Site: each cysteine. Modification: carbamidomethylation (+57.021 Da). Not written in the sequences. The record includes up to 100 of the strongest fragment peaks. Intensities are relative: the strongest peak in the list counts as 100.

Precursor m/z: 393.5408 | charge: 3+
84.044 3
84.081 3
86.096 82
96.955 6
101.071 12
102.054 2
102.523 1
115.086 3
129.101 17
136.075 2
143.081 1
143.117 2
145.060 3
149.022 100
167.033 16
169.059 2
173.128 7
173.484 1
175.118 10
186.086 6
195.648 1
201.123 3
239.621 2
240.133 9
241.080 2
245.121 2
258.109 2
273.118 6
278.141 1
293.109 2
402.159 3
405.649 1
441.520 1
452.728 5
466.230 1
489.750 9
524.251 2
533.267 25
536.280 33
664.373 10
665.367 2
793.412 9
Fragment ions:
y1 175.12
y4 536.28
y5 664.37
y6 793.41
y8^2+ 489.75
y9^2+ 533.27
b2 201.12
y7-17^2+ 452.73
b3-18 240.13
a2 173.13
int. SG 145.06
int. GQ 186.09
int. QE 258.11
int. SGQ 273.12
int. SGQE 402.16
imm E-18 84.04
imm K-17 84.08
imm L/I 86.10
imm Q 101.07
imm E 102.05
imm Y 136.08
Candidate sequences:
1. ISGQEKPTYR - 99%
PTMs: none
Chemical formula: C51H83N15O17
Precursor error: -7.3 ppm
Explained intensity: 59%
Bond coverage: 6 of 9
Residues whose order the peaks leave open: G3-Q4, P7-Y9

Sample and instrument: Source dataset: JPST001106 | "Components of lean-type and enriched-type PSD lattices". Conditions of this sample: organism: Rattus norvegicus. Enzyme used for proteolysis: trypsin. Spectra were acquired by HCD fragmentation; the instrument was Q Exactive.